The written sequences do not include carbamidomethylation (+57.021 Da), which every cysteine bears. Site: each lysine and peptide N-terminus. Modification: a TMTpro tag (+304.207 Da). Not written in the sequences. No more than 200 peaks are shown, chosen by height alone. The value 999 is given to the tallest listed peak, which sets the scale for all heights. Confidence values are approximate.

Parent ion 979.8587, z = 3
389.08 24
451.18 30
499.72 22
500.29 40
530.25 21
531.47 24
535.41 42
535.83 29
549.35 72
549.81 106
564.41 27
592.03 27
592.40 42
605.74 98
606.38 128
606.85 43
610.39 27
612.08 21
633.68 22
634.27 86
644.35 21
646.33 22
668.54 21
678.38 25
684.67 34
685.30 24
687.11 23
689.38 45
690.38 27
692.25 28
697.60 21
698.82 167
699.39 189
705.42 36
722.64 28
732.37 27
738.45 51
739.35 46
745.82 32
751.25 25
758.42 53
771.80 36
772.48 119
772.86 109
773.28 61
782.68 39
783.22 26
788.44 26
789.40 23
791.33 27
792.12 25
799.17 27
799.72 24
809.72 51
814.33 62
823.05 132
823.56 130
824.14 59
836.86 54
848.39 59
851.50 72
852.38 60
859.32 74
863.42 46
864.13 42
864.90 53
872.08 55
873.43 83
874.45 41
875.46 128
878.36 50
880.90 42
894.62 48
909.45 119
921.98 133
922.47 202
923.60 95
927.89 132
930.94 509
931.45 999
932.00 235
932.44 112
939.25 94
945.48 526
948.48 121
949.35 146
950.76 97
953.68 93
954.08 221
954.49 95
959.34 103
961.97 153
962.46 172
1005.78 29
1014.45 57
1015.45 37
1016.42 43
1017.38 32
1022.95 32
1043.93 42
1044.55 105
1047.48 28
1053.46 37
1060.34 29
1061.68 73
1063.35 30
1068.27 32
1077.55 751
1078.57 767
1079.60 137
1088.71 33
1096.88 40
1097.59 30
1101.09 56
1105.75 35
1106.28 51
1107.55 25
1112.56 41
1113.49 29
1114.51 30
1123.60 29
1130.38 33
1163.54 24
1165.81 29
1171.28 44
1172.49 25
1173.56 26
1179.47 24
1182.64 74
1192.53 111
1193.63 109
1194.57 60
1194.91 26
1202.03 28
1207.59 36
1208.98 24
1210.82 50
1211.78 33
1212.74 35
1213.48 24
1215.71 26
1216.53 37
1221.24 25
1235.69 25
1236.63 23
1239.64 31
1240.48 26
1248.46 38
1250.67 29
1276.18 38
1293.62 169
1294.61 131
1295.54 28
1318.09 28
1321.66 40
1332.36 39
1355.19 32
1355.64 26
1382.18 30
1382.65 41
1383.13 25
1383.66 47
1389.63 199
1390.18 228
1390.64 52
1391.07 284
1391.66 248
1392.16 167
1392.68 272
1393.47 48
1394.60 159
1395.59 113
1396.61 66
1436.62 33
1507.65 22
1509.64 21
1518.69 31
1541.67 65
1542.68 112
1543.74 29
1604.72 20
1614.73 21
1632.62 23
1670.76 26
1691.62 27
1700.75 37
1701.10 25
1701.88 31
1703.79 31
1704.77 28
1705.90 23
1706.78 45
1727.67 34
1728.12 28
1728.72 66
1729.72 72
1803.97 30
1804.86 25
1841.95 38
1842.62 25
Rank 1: KTCVLGEFTTDPEIYGEITR [firm, 99%]
Mods: only the fixed ones | Formula: C118[13C]14H211N27[15N]4O41S | Monoisotopic mass: 2936.5451 Da | Matched intensity: 26% | Backbone bonds with an ion: 10 of 19 | Species: Streptomyces formicae | Measured neutral mass: 2936.554 Da | Order not fixed by the main ion series: K1-V4, P12-E13, Y15-R20
Labelled peaks: 549.81: b4++, 606.38: b5++, 634.27: b6++, 699.39: b7++, 738.45: y6+, 772.48: b8++, 823.05: b9++, 851.50: y7+, 873.43: b10++, 921.98: b11-H2O++, 931.45: b11++, 962.46: y8-H2O+, 1044.55: b13++, 1077.55: y9+, 1097.59: b4+, 1192.53: y10+, 1293.62: y11+, 1294.61: y11+ isotope, 1394.60: y12+, 1395.59: y12+ isotope, 1541.67: y13+, 1670.76: y14+

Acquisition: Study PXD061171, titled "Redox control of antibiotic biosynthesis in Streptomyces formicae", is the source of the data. The specimen is from Streptomyces formicae. Recorded for this sample: material: whole-cell biomass; medium: SFM agar; time: 5 days growth. The peptides come from proteins digested with trypsin. How were the spectra acquired? On Orbitrap Eclipse, using CID. Low-resolution MS/MS; allow 0.5 m/z on fragment masses.